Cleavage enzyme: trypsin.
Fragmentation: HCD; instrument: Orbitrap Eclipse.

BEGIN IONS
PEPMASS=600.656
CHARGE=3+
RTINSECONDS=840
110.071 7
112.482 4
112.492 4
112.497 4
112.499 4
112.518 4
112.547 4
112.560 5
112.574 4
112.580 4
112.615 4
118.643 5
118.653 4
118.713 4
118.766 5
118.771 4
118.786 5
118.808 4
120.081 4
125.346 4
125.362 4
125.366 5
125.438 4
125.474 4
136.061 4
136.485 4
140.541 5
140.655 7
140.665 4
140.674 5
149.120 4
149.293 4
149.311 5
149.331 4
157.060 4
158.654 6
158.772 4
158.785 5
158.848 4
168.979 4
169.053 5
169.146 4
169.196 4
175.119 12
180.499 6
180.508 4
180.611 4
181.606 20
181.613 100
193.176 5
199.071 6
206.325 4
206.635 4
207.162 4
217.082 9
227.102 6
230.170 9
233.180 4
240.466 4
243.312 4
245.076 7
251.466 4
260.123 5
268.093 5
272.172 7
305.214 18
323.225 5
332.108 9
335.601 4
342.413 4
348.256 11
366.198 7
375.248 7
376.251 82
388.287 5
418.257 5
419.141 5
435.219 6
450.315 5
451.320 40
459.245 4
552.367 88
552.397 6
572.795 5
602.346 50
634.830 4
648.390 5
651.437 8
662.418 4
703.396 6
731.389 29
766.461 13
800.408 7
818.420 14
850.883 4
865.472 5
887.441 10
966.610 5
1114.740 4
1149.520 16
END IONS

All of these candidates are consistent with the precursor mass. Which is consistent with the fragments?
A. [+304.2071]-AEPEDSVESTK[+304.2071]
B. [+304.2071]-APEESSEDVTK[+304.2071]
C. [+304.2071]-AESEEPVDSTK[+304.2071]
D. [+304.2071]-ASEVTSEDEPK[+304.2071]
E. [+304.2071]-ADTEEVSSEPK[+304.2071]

B, namely [+304.2071]-APEESSEDVTK[+304.2071].

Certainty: 99%
Fragment matches: 305.214 is cleaved tag; 332.108 is SED internal; 348.256 is a1; 376.251 is b1; 419.141 is SSED internal; 451.320 is y1; 552.367 is y2; 602.346 is b3; 651.437 is y3; 703.396 is a4; 731.389 is b4; 766.461 is y4; 800.408 is b5-H2O; 818.420 is b5; 887.441 is b6-H2O; 1149.520 is b8